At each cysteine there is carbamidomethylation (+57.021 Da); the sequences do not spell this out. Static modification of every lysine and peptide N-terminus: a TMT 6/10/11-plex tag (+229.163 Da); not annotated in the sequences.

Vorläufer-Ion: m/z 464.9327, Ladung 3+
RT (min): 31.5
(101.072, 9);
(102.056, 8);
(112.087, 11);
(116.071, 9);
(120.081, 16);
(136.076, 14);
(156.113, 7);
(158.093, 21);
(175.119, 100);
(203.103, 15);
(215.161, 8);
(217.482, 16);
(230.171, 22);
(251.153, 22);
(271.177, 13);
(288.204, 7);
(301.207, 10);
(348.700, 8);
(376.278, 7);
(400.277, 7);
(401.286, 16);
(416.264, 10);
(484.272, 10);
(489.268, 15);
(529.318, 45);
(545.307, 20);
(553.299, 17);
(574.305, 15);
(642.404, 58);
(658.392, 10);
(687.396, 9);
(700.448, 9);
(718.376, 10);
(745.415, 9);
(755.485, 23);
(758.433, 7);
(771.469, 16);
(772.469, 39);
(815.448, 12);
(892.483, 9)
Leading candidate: RDFSLEQLR [secure, 99%]
Chemical formula: C58[13C]4H102N17[15N]O18
Monoisotopic mass: 1391.7724 Da
Precursor mass error: +2.8 ppm
Cleavages seen: 7 of 8
Protein: Membrane-associated progesterone receptor component 2 (Pgrmc2, Q5XIU9)
Taxon: Rattus norvegicus
Observed mass: 1391.776 Da
Ion assignments:
(101.072, 9) (immonium Q);
(102.056, 8) (immonium E);
(112.087, 11) (immonium R-NH3);
(116.071, 9) (n/a);
(120.081, 16) (immonium F);
(136.076, 14) (n/a);
(156.113, 7) (n/a);
(158.093, 21) (y1-NH3);
(175.119, 100) (y1);
(203.103, 15) (n/a);
(215.161, 8) (n/a);
(217.482, 16) (n/a);
(230.171, 22) (cleaved tag);
(251.153, 22) (b2^2+);
(271.177, 13) (y2-NH3);
(288.204, 7) (y2);
(301.207, 10) (n/a);
(348.700, 8) (n/a);
(376.278, 7) (n/a);
(400.277, 7) (n/a);
(401.286, 16) (n/a);
(416.264, 10) (y3);
(484.272, 10) (b2-NH3);
(489.268, 15) (b6^2+);
(529.318, 45) (n/a);
(545.307, 20) (y4);
(553.299, 17) (b7^2+);
(574.305, 15) (n/a);
(642.404, 58) (n/a);
(658.392, 10) (y5);
(687.396, 9) (n/a);
(700.448, 9) (n/a);
(718.376, 10) (b4-NH3);
(745.415, 9) (y6);
(755.485, 23) (n/a);
(758.433, 7) (n/a);
(771.469, 16) (n/a);
(772.469, 39) (n/a);
(815.448, 12) (n/a);
(892.483, 9) (y7)

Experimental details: This sample is of Rattus norvegicus origin. Recorded for this sample: material: adenohypophysis; multiplexed conditions: negative control and GnRH (gonadorelin) treated. Protein cleavage by trypsin. Acquired on Q Exactive HF with HCD.